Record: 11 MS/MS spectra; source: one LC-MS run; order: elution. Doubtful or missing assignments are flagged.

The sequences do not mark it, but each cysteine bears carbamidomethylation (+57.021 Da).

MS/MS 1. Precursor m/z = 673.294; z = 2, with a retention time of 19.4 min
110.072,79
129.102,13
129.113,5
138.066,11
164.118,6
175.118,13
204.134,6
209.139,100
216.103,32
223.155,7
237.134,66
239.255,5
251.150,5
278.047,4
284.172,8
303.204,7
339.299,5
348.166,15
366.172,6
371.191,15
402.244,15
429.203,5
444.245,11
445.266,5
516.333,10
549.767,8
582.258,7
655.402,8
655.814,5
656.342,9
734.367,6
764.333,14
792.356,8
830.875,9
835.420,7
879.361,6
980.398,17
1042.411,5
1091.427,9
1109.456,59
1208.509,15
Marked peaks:
110.07 → Imm-H
129.11 → Imm-R
175.12 → y1
209.14 → a2
237.13 → b2
348.17 → b3-H2O
366.17 → b3
402.24 → y3
582.26 → b5
764.33 → y6
879.36 → y7
980.40 → y8
1091.43 → y9-H2O
1109.46 → y9
1208.51 → y10
Putative peptide: HVETN[Deamidated]SCDVQR, confident, 99%
Modifications: deamidation on N5 | Backbone bonds with an ion: 7 of 10

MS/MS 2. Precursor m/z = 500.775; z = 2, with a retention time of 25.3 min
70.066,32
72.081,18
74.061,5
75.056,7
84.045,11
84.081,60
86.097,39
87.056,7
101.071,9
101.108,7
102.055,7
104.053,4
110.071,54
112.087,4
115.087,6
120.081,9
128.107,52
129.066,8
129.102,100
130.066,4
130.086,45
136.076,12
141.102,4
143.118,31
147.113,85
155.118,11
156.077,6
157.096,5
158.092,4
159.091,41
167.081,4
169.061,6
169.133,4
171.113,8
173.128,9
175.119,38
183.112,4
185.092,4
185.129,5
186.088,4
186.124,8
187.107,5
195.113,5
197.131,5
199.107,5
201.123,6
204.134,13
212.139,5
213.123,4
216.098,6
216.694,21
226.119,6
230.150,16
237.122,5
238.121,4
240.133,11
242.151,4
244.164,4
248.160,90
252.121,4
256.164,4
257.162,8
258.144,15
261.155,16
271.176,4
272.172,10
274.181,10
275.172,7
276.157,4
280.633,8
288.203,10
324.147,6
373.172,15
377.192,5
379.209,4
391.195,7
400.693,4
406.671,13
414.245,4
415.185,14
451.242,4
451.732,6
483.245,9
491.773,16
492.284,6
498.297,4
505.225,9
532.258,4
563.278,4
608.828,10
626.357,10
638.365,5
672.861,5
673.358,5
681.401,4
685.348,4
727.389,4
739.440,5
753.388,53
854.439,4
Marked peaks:
72.08 → Imm-V
74.06 → Imm-T
84.05 → Imm-E-H2O
84.08 → Imm-K-NH3
86.10 → Imm-L/I
101.11 → Imm-K
102.06 → Imm-E
112.09 → Imm-R-NH3
129.10 → y1-H2O
130.09 → y1-NH3
147.11 → y1
155.12 → a2
183.11 → b2
212.14 → a3
230.15 → y2-H2O
240.13 → b3
248.16 → y2
377.19 → b7^2
379.21 → b4-NH3
491.77 → precursor-H2O^2
492.28 → b5-NH3
638.37 → b6
753.39 → b7
854.44 → b8
Putative peptide: [Delta:H(2)C(2)]-VGGRLEDTK, likely, 75%

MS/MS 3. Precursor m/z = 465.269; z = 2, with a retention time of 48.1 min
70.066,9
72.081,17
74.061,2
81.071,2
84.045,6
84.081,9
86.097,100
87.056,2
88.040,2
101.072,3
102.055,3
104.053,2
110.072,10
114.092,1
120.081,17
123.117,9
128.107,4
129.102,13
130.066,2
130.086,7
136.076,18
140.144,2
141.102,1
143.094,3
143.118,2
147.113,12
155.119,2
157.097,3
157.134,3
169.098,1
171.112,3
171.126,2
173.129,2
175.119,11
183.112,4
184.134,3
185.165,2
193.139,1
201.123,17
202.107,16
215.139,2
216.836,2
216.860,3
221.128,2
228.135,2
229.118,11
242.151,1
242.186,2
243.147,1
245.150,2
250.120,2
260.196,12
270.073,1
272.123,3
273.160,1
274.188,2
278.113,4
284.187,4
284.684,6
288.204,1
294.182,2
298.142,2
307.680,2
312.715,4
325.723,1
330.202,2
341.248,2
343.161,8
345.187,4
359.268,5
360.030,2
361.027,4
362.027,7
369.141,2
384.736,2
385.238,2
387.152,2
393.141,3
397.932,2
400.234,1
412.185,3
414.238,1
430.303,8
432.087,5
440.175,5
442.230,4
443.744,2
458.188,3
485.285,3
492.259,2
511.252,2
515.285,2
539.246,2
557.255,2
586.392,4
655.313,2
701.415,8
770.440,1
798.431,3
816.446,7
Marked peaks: -
Putative peptide: unidentified

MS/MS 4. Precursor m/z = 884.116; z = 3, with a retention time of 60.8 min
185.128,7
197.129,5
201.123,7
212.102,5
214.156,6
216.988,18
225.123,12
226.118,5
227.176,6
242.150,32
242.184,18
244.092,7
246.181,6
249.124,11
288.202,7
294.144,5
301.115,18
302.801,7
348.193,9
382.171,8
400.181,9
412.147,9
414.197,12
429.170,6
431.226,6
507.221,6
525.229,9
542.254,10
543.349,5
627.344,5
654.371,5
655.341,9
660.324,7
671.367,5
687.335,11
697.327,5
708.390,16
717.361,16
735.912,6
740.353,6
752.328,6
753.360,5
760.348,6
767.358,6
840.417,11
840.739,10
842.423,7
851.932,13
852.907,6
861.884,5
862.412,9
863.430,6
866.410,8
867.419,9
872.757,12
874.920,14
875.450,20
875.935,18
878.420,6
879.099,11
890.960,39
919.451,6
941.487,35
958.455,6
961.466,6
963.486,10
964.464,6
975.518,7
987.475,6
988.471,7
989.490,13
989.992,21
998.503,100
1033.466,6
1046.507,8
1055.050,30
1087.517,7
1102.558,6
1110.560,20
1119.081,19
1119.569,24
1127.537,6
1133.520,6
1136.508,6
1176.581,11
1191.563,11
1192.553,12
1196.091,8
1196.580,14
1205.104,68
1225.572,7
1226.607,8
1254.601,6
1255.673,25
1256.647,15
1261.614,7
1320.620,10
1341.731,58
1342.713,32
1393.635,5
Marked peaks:
214.16 → a2
225.12 → b2-NH3
226.12 → int PQ
242.15 → b2
244.09 → int DQ
301.12 → int QGD
414.20 → b4
429.17 → int QGDQ
525.23 → b5-NH3
542.25 → b5
627.34 → a6
655.34 → b6
708.39 → y11^2
842.42 → y13^2
890.96 → y14^2
941.49 → y15^2
975.52 → y7
989.49 → y16-H2O^2
989.99 → y16-NH3^2
998.50 → y16^2
1055.05 → y17^2
1087.52 → y8-NH3
1110.56 → y18-NH3^2
1119.08 → y18^2
1176.58 → y19^2
1196.09 → y20-H2O^2
1196.58 → y20-NH3^2
1205.10 → y20^2
Putative peptide: LQGDQINTPH[Oxidation]DVLVEYQQRPQR, unlikely, 35%

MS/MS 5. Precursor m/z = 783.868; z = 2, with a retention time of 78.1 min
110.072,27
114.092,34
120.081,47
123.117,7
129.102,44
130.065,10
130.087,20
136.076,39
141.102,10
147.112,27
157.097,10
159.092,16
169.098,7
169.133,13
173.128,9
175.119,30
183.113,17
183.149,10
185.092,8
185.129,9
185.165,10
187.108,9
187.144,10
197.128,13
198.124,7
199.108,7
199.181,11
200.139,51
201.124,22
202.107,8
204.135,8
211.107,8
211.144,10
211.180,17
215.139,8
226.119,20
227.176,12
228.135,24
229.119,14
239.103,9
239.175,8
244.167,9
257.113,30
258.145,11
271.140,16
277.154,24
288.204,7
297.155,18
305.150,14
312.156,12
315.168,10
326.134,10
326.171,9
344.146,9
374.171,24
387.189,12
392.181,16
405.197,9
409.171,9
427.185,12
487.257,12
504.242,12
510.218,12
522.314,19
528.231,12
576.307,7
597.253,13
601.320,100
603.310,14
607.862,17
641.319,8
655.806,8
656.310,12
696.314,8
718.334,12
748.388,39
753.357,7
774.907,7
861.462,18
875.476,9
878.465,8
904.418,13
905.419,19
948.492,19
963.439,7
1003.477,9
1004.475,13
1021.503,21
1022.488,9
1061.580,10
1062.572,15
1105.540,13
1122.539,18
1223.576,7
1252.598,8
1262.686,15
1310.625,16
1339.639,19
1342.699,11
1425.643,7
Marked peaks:
114.09 → a1
120.08 → Imm-F
129.10 → y1-H2O
130.09 → y1-NH3
147.11 → y1
229.12 → a2
239.10 → b2-H2O
257.11 → b2
258.15 → y2-H2O
326.13 → b3-H2O
326.17 → int PVE
344.15 → b3
387.19 → y3-H2O
405.20 → y3
427.19 → b4-H2O
528.23 → b5-H2O
601.32 → y5
655.81 → y11^2
656.31 → y11^2 M+1
748.39 → y6
861.46 → y7
1003.48 → y8-H2O
1004.48 → y8-NH3
1021.50 → y8
1105.54 → y9-NH3
1122.54 → y9
1223.58 → y10
1310.63 → y11
1425.64 → y12
Putative peptide: [Acetyl]-VDSTTCLFPVEEK, likely, 80%

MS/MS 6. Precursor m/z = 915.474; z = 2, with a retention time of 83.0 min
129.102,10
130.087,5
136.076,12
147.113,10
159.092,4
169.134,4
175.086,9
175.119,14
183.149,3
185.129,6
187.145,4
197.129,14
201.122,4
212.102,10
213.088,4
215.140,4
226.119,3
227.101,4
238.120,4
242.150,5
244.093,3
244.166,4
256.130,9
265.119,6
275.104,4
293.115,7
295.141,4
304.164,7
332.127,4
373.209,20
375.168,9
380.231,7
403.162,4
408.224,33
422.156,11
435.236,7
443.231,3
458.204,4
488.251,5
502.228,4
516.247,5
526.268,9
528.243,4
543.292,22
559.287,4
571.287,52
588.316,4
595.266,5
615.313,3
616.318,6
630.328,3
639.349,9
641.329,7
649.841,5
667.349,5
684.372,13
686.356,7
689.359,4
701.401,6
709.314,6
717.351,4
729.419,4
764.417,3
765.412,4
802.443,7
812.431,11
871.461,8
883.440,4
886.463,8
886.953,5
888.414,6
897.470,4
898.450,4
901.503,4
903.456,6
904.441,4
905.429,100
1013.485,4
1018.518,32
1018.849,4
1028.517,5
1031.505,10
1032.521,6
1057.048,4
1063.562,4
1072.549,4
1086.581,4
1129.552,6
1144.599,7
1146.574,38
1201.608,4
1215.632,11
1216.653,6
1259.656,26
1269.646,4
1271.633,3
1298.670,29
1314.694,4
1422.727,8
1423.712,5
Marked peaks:
129.10 → y1-H2O
130.09 → y1-NH3
147.11 → y1
159.09 → Imm-W
185.13 → b2
373.21 → y3
443.23 → y8-H2O^2
488.25 → a4
516.25 → b4
559.29 → y4
615.31 → b5
630.33 → y5
686.36 → b6
717.35 → y6
903.46 → y8
1031.51 → y9
1144.60 → y10
1215.63 → y11
1314.69 → y12
Putative peptide: LAEW[Oxidation]VAIQSVSAWPEK, possible, 40%

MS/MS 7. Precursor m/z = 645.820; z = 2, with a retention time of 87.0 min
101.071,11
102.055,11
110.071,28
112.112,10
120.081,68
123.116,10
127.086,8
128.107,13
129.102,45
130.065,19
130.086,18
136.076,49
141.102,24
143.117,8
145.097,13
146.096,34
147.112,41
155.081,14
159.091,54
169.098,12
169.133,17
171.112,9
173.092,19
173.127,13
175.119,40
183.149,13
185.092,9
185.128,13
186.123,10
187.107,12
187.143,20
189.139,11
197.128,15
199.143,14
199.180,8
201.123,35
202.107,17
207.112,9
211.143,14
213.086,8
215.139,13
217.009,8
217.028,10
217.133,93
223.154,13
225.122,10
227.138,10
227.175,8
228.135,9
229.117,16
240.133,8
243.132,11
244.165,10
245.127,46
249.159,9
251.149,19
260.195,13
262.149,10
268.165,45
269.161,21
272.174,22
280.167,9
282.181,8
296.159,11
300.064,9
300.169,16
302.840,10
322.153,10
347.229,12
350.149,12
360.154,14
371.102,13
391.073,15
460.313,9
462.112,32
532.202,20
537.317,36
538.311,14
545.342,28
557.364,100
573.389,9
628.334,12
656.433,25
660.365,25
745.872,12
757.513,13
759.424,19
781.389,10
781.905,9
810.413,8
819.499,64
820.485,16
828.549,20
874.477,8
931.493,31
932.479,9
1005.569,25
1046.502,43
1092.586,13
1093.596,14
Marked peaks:
120.08 → Imm-F
146.10 → a1
175.12 → y1
217.13 → a2
245.13 → b2
262.15 → y2
360.15 → b3
532.20 → b5
545.34 → y5
660.37 → y6
759.42 → y7
874.48 → y8
931.49 → y9
1046.50 → y10
Putative peptide: [Delta:H(2)C(2)]-FADGDVDAVLSR, likely, 80%

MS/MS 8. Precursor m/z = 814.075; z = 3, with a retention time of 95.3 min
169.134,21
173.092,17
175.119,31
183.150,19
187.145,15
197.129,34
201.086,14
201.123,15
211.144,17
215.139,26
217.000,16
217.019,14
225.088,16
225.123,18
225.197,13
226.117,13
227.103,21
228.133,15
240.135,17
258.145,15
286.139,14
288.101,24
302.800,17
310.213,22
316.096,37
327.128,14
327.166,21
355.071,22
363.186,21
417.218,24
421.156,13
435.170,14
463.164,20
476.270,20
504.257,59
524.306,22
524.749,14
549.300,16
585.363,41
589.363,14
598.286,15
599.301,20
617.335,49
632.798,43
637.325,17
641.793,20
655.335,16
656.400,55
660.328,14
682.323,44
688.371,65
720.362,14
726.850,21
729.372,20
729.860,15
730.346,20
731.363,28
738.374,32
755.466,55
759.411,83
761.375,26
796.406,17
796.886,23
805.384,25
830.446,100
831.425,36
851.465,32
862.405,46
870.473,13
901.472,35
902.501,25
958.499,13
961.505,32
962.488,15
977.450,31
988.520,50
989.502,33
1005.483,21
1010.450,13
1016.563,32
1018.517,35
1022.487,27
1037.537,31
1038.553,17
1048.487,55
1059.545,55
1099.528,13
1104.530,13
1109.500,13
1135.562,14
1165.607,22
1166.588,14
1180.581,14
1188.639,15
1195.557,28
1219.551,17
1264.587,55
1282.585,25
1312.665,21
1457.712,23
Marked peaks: -
Putative peptide: unknown

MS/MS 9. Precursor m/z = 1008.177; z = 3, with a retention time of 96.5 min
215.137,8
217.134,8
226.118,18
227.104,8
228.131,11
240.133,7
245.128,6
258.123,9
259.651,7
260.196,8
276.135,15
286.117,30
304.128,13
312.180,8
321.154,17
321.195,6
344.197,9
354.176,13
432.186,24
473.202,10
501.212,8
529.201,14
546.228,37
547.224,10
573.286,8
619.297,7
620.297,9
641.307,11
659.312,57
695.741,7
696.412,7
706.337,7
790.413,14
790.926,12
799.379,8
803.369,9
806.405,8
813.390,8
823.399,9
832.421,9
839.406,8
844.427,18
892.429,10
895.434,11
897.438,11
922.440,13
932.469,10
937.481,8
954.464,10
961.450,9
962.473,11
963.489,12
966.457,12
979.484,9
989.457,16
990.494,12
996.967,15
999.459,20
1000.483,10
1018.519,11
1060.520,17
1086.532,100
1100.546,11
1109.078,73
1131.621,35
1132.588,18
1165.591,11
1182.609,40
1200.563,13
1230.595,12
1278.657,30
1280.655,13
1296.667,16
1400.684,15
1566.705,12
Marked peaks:
215.14 → int TL
217.13 → int FP-CO
228.13 → int NI
245.13 → int FP
260.20 → y2
276.14 → a2
286.12 → b2-H2O
304.13 → b2
432.19 → b3
529.20 → b4-NH3
546.23 → b4
619.30 → y5
641.31 → b5-H2O
659.31 → b5
706.34 → y6
892.43 → y8
1000.48 → b8
1086.53 → y10
1100.55 → b20-H2O^2
1109.08 → y21^2
1182.61 → y22^2
1400.68 → y13
Putative peptide: [Acetyl]-NFQNIFPPSATLHLSNIPPSVSEDDLK, possible, 40%

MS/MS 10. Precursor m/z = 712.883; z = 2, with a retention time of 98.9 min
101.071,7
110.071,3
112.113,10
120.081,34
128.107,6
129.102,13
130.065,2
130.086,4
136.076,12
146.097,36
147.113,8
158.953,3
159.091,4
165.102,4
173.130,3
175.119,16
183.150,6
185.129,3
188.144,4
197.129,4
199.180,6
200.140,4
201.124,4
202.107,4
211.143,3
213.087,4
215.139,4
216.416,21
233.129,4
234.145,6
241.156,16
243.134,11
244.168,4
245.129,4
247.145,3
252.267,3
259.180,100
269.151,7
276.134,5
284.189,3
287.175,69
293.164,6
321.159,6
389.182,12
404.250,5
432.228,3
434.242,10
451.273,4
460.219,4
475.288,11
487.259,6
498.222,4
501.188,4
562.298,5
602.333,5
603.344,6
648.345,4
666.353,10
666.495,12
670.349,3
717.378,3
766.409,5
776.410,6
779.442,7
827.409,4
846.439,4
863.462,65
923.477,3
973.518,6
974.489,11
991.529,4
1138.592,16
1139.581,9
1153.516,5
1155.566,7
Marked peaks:
101.07 → Imm-Q
112.11 → a1
120.08 → Imm-F
129.10 → y1-H2O
130.09 → y1-NH3
136.08 → Imm-Y
147.11 → y1
173.13 → int LS-CO
201.12 → int LS
234.15 → y2
259.18 → a2
276.13 → int FQ
287.18 → b2
389.18 → int QPY
404.25 → y4
434.24 → b3
460.22 → int PYQA
475.29 → y5
487.26 → y9-H2O^2
562.30 → b4
603.34 → y6
766.41 → y7
846.44 → y8-NH3
863.46 → y8
973.52 → y9-H2O
974.49 → y9-NH3
991.53 → y9
1138.59 → y10
Putative peptide: [Delta:H(2)C(2)]-LFFQPYQAGLSK, probable, 85%
Modifications: an acetaldehyde adduct on the N-terminus | Backbone bonds with an ion: 9 of 11

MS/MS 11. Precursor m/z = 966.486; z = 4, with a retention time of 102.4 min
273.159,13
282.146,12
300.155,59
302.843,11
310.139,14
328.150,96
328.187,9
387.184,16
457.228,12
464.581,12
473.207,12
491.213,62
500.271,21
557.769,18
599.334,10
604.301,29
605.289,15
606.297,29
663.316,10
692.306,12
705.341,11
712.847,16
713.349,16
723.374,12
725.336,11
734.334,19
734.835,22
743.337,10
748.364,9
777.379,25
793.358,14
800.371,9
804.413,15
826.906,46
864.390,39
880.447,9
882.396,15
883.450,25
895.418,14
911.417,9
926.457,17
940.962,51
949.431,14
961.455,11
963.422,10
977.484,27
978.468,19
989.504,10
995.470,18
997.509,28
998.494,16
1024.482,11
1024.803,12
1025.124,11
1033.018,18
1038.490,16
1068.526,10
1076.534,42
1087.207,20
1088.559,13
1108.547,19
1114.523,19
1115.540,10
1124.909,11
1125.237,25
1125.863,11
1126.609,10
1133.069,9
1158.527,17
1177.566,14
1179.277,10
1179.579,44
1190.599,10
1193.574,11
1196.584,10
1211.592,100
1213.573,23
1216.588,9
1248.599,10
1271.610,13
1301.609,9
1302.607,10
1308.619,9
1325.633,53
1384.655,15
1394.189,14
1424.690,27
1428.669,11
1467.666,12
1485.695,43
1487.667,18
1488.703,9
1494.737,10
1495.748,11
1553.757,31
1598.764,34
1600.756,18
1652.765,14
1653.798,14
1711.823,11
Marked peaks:
300.16 → a3
310.14 → b3-H2O
328.15 → b3
328.19 → int DLV
387.18 → int SALD
457.23 → int DLVE
473.21 → b4-H2O
491.21 → b4
557.77 → y10^2
604.30 → b5
605.29 → y5
606.30 → y11^2
663.32 → y12^2
692.31 → y6
705.34 → b6
712.85 → y13^2
713.35 → y13^2 M+1
734.33 → b13-H2O^2
734.84 → b13-NH3^2
743.34 → b13^2
777.38 → y14^2
793.36 → y7
826.91 → y15^2
864.39 → y8
883.45 → y16^2
926.46 → b17-H2O^2
940.96 → y17^2
963.42 → b8
977.48 → y9
997.51 → y18^2
1033.02 → y19^2
1076.53 → b9
1087.21 → y30^3
1114.52 → y10
1124.91 → y31^3
1125.24 → y31^3 M+1
1133.07 → y21^2
1179.28 → y32^3
1193.57 → y11-H2O
1211.59 → y11
1213.57 → b10
1308.62 → y12-NH3
1325.63 → y12
1394.19 → y26^2
1424.69 → y13
1428.67 → b12
1467.67 → b13-H2O
1485.70 → b13
1553.76 → y14
1598.76 → b14
1711.82 → b15
Putative peptide: [Acetyl]-EGVYITEEIHNTGLLSALDLVEVNPHLATSEEEAK, likely, 80%

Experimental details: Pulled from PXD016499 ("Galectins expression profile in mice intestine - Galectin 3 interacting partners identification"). This sample is of Mus musculus origin. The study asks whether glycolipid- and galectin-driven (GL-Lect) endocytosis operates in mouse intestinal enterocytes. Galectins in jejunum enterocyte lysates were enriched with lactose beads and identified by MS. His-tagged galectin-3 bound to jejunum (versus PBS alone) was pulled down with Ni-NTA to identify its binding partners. Experimental condition: strain: C57BL/6; material: jejunum enterocytes. Proteins were cut into peptides with trypsin. Fragmentation method: HCD.